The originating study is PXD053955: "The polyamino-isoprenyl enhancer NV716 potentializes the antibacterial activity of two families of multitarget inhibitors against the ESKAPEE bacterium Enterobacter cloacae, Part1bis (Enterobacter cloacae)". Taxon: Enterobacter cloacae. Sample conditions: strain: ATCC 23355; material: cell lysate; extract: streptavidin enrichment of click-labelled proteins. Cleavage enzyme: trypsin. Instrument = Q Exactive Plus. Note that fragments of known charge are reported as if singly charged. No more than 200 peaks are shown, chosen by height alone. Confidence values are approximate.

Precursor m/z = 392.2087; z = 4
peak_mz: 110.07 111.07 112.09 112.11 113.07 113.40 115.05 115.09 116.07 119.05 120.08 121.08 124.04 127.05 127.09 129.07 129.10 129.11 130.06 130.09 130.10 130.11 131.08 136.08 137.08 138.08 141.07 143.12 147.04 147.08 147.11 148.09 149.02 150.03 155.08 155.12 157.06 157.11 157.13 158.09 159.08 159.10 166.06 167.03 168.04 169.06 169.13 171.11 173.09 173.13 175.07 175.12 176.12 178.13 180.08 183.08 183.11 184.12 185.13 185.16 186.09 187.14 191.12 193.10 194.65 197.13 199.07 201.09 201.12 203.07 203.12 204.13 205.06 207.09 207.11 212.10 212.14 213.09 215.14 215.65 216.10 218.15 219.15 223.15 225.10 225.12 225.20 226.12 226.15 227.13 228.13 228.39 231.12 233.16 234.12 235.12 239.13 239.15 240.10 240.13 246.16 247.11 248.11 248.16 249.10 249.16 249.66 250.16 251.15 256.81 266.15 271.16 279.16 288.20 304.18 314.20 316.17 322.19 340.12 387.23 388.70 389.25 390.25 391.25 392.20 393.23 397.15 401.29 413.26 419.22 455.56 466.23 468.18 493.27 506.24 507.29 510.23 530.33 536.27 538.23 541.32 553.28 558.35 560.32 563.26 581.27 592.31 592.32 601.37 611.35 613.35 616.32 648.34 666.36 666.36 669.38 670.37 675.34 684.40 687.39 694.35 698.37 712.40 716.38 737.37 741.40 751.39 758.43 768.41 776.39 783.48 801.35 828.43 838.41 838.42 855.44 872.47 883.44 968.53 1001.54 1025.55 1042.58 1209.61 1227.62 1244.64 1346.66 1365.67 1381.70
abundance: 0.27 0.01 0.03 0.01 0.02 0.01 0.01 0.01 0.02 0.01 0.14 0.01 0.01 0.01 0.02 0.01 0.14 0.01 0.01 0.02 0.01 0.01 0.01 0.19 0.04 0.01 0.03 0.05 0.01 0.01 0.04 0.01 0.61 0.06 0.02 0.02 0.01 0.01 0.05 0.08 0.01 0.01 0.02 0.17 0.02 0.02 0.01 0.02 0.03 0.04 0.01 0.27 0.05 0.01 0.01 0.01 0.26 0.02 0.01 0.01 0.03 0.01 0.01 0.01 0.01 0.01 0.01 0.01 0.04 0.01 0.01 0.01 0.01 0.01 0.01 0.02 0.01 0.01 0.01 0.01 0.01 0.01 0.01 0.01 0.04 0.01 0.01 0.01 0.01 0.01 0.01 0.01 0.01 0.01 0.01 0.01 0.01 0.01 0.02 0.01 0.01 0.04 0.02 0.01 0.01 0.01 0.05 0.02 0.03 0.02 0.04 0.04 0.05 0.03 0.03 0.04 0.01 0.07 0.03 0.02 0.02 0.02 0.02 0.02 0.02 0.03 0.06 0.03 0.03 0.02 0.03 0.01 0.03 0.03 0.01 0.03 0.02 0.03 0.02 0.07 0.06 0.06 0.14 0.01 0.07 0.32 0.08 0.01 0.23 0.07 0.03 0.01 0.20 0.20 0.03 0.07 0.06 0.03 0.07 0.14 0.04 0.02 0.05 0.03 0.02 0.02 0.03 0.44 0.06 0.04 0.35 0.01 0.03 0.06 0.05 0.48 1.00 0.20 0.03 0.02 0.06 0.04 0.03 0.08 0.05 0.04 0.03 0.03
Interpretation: AIHSDGLNAEQVRR (99%)
PTMs: none | Intensity explained: 48% | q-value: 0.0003 | Source protein: Selenium delivery protein YdfZ (ydfZ, A0AB37VGI4) | Protein positions: 30-43 | Species: Enterobacter cloacae | Observed mass: 1564.806 Da | Order not fixed by the main ion series: A1-I2, S4-D5, V12-R13
Interpreted peaks:
110.07  imm(H)
111.07  imm(H) M+1
112.09  imm(R-NH3)
129.11  imm(R)
143.12  internal-GL-CO
157.11  y1-H2O
157.13  a2
158.09  y1-NH3
159.10  y1-NH3 M+1
171.11  internal-GL
173.09  internal-AE-CO
175.07  internal-SD-CO
175.12  y1
176.12  y1 M+1
183.08  internal-AE-H2O
185.13  b2
186.09  internal-NA
201.09  internal-AE
203.07  internal-SD
207.09  internal-HS-H2O
215.65  y3 2+
223.15  internal-IH-CO
225.10  internal-HS
228.13  internal-LN
251.15  internal-IH
271.16  y4-NH3 2+
304.18  b3-H2O
314.20  y2-NH3
322.19  b3
340.12  internal-HSD
397.15  internal-HSDG
413.26  y3-NH3
506.24  b5-H2O
541.32  y4-NH3
553.28  a6
558.35  y4
563.26  b6-H2O
581.27  b6
666.36  a7
669.38  y5-H2O
670.37  y5-NH3
687.39  y5
694.35  b7
741.40  y6-NH3
758.43  y6
855.44  y7-NH3
872.47  y7
968.53  y8-NH3
1025.55  y9-NH3
1042.58  y9
1227.62  y11-NH3
1244.64  y11
1381.70  y12